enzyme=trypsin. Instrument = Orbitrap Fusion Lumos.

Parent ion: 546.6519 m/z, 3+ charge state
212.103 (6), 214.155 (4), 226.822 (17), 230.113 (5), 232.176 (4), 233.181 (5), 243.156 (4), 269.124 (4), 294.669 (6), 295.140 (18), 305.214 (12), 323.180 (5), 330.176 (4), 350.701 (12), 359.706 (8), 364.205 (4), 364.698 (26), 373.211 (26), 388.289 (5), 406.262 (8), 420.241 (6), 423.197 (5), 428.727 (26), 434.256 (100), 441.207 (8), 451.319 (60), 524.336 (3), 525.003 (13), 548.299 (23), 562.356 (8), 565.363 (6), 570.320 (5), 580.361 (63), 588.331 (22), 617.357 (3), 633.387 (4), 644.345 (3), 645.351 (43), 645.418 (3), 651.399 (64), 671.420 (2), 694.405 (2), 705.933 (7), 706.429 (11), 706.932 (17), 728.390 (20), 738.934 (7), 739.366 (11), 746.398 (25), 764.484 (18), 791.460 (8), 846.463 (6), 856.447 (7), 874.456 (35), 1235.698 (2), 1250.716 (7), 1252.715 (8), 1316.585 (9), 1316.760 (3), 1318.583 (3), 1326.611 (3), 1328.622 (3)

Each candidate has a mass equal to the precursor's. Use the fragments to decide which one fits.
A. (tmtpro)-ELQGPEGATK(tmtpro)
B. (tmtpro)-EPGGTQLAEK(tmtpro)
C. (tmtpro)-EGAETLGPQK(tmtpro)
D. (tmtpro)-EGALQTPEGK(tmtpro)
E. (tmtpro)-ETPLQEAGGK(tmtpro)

Candidate B. Matched b and y ions: 2 for A, 9 for B, 2 for C, 2 for D and 3 for E.

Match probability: 0.99
Fragment annotation: 434.26 -> b1; 651.40 -> y3; 580.36 -> y2; 451.32 -> y1; 645.35 -> b4; 874.46 -> b6; 746.40 -> b5; 588.33 -> b3; 728.39 -> b5-H2O; 764.48 -> y4; 305.21 -> whole tag; 441.21 -> internal PGGTQ; 406.26 -> a1; 562.36 -> y2-H2O; 856.45 -> b6-H2O; 846.46 -> a6; 212.10 -> internal PGG; 570.32 -> b3-H2O; 230.11 -> internal TQ; 633.39 -> y3-H2O; 617.36 -> a4